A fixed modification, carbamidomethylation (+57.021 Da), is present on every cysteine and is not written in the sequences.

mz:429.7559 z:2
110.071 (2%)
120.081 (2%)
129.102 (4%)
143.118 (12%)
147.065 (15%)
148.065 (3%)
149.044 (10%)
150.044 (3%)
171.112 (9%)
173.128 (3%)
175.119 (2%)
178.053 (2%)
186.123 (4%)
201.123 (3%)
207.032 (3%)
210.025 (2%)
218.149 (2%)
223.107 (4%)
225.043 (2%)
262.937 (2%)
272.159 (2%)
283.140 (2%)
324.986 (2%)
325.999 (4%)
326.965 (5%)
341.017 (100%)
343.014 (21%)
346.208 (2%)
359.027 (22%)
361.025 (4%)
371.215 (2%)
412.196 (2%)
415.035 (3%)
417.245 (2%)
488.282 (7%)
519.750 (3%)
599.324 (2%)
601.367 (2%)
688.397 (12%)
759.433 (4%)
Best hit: VASLAAQAK (very strong, 98%)
Molecular formula: C37H67N11O12
Calculated monoisotopic mass: 857.4971 Da
Error: +0.2 ppm
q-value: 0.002
Order not fixed by the main ion series: A8-K9
Peak identities:
218.149: y2
346.208: y3
417.245: y4
488.282: y5
601.367: y6
688.397: y7
759.433: y8
171.112: b2
129.102: y1-H2O
201.123: y2-NH3
371.215: y8-H2O 2+
143.118: a2

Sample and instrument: Experimental condition: material: biological traces on historical clothing; extract: SDS-PAGE single band, trypsin digest. enzyme=trypsin. Acquisition was done on Orbitrap Astral.